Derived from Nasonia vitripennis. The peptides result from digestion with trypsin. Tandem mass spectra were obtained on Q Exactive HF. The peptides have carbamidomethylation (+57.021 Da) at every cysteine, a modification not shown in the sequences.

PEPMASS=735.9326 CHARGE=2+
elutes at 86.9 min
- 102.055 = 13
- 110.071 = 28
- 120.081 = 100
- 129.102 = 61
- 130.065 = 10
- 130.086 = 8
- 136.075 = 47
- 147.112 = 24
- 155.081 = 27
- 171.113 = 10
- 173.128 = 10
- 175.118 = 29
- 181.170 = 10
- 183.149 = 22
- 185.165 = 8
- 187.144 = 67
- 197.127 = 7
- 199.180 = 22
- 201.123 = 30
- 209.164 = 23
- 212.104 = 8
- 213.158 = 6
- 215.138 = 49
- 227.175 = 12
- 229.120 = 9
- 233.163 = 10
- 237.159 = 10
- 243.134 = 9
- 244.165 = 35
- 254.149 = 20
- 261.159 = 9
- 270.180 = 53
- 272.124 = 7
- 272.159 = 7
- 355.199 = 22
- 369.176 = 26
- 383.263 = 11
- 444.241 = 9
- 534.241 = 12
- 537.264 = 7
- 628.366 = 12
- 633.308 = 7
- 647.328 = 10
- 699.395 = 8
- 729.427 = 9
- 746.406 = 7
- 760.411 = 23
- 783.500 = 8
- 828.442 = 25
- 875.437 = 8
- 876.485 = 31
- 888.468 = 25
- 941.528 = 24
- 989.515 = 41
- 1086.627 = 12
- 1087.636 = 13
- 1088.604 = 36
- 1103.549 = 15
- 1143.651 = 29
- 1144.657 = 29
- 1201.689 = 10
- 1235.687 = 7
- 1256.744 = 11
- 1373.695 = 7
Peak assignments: 102.06 imm. E | 120.08 imm. F | 129.10 a2 | 130.09 y1-NH3 | 147.11 y1 | 244.17 y2 | 270.18 b3 | 272.12 int(EAA) | 355.20 y3-H2O | 383.26 b4 | 444.24 y4 | 628.37 y6 | 699.40 y7 | 828.44 y8 | 941.53 y9 | 1088.60 y10 | 1201.69 y11
Best candidate: GVILFLEAAIAEPK (confidence 0.99)
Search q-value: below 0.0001 | Organism: Nasonia vitripennis | Observed mass: 1469.851 Da